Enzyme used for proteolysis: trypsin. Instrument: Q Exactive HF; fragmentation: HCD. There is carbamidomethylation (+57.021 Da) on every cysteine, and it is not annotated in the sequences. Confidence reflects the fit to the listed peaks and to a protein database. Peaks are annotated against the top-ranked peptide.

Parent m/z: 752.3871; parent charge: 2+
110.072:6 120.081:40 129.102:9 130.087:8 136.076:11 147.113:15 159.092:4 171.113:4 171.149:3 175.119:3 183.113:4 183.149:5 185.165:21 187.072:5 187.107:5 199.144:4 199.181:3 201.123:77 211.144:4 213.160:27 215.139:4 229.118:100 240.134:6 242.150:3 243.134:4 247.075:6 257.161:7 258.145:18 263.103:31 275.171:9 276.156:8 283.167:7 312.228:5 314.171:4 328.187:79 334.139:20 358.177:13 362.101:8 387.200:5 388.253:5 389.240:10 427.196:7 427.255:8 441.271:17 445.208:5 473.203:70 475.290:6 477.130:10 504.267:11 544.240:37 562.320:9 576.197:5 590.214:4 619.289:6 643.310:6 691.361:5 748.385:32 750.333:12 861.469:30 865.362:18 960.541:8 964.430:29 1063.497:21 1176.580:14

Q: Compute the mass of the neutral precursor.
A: 1502.760 Da, from (m/z − 1.00728) × 2.

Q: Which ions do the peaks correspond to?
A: y_1-H2O (129.102), y_1-NH3 (130.087), y_1 (147.113), int(VV-CO) (171.149), int(IV-CO) (185.165), int(VV) (199.144), a_2 (201.123), int(IV) (213.160), int(LE-CO) (215.139), b_2 (229.118), int(LE) (243.134), int(DM) (247.075), y_2-H2O (258.145), y_2 (276.156), int(VLV) (312.228), int(VVD) (314.171), b_3 (328.187), int(DMD) (362.101), y_3 (389.240), int(LVVD) (427.255), b_4 (441.271), int(VVDM) (445.208), int(DMDD) (477.130), y_4 (504.267), y_5 (619.289), y_6 (750.333), y_7 (865.362), y_8 (964.430), y_9 (1063.497), y_10 (1176.580)

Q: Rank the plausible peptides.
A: DIVLVVDMDDLEK
Confidence: 99%

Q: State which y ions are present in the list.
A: y1, y2, y3, y4, y5, y6, y7, y8, y9 and y10.